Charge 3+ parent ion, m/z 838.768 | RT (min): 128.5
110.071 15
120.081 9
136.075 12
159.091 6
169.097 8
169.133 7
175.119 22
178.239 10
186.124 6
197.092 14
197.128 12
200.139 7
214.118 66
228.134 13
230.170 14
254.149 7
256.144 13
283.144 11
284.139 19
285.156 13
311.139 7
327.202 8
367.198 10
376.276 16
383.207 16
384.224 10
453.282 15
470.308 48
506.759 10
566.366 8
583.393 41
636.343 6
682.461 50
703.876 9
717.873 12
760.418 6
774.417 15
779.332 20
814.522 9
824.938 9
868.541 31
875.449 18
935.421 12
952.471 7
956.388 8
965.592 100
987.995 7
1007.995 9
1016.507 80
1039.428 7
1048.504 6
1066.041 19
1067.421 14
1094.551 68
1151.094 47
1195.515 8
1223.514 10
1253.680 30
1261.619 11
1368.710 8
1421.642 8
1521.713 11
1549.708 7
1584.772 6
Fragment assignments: immonium Y (136.075), immonium W (159.091), internal-PV-CO (169.133), y1 (175.119), a2 (186.124), b2-NH3 (197.092), internal-PV (197.128), internal-NL-CO (200.139), b2 (214.118), internal-NL (228.134), internal-PW-CO (256.144), internal-PW (284.139), internal-NLG (285.156), b3 (327.202), b4-NH3 (367.198), internal-PWV (383.207), b4 (384.224), y4-NH3 (453.282), y4 (470.308), y5-NH3 (566.366), y5 (583.393), y6 (682.461), b8 (774.417), y7 (868.541), y15²⁺ (952.471), y8 (965.592), y16²⁺ (987.995), y17-NH3²⁺ (1007.995), y17²⁺ (1016.507), y18²⁺ (1066.041), y19²⁺ (1094.551), y20²⁺ (1151.094), y10 (1253.680), b12 (1261.619), y11 (1368.710), b13 (1421.642), a14 (1521.713), b14 (1549.708), y13 (1584.772)
Hits: {"VNLGVGAYRTDDC(+57.02)QPWVLPVVR": "very high"}
Share of listed intensity explained: 77% | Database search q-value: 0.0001 | Species: Felis catus | Order taken from the database: V1-N2, T10-D11, P19-V21

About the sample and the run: Species sampled: Felis catus. Conditions of this sample: material: kidney medulla. The peptides result from digestion with trypsin. MS used: Orbitrap Fusion Lumos.